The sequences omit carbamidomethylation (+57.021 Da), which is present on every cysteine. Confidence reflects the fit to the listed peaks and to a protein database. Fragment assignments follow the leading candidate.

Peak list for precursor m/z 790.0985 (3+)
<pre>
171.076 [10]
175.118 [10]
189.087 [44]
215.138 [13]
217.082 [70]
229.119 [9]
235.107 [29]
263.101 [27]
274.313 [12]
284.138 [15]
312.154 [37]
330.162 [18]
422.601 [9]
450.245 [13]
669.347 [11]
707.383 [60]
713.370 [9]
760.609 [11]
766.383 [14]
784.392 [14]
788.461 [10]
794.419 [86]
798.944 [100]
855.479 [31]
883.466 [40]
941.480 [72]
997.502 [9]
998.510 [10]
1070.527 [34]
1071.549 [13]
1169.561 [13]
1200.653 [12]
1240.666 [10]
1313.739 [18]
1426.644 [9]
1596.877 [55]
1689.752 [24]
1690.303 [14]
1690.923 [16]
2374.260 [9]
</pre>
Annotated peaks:
- a2, 189.087
- internal TL, 215.138
- b2, 217.082
- internal LD, 229.119
- internal PW, 284.138
- b3-H2O, 312.154
- b3, 330.162
- y13^2, 798.944
- y14^2, 855.479
- b16^2, 941.480
- y10, 1200.653
- y11, 1313.739
- y13, 1596.877
Candidates:
1) SELDTLIPWLEEELRGQVIK 0.90
Modifications: none | Molecular formula: C107H174N26O34 | Calculated mass: 2367.2686 Da | Error: +2.1 ppm | Explained intensity: 48% | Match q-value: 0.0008 | Neutral mass: 2367.274 Da | Stretches of unproven order: S1-E2, D4-L6, P8-W9, E11-G16, Q17-K20
Another precursor seems to contribute: DFVLHTAVNDGQEFSGSIFQR, charge 3, m/z 789.72; its peaks: y1 175.118, b2 263.101, y3 450.245, y6 707.383, b7 784.392, b8 883.466, b9 997.502, y9 1070.527, b11 1169.561

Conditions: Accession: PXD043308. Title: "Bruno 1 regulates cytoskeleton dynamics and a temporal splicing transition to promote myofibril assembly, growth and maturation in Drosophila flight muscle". Organism(s): Drosophila melanogaster. Sample details: material: flight muscle. The protease used was trypsin. Fragment spectra were generated by HCD and measured on Q Exactive HF.